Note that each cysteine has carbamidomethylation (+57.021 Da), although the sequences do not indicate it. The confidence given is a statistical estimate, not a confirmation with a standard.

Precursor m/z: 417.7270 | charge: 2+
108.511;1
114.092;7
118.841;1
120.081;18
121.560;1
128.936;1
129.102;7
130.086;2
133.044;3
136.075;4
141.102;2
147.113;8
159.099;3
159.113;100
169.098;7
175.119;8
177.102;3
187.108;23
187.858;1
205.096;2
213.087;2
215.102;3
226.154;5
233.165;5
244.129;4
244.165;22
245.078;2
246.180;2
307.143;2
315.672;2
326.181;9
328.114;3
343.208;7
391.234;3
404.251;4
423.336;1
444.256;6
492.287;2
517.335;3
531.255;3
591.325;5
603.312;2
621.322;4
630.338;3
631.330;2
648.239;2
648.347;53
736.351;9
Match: SVGFTPAR
Match confidence: confident, 99%
Mods: none
Molecular formula: C37H59N11O11
Calculated mass: 833.4396 Da
Mass error: -0.1 ppm
Matched intensity: 67%
Backbone bonds with an ion: 5 of 7
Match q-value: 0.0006
Protein match: Beta-2-microglobulin (B2MG, B9EM81)
Protein positions: 86-93
Protein's organism: Salmo salar
Neutral mass: 833.439 Da
Ion assignments:
- immonium F, 120.081
- a2, 159.113
- b2-H2O, 169.098
- y1, 175.119
- GF-CO internal, 177.102
- b2, 187.108
- GF internal, 205.096
- b3, 244.129
- y6-H2O 2+, 315.672
- y3-NH3, 326.181
- y3, 343.208
- y4, 444.256
- y5, 591.325
- y6-H2O, 630.338
- y6, 648.347

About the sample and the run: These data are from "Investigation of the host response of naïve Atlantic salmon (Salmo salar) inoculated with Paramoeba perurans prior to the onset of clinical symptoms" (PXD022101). Taxon: Salmo salar. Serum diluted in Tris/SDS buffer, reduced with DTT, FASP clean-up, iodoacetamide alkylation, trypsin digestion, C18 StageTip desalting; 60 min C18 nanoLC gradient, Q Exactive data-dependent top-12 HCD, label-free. The proteins had been digested by trypsin. Note that the data were acquired on Q Exactive with HCD fragmentation.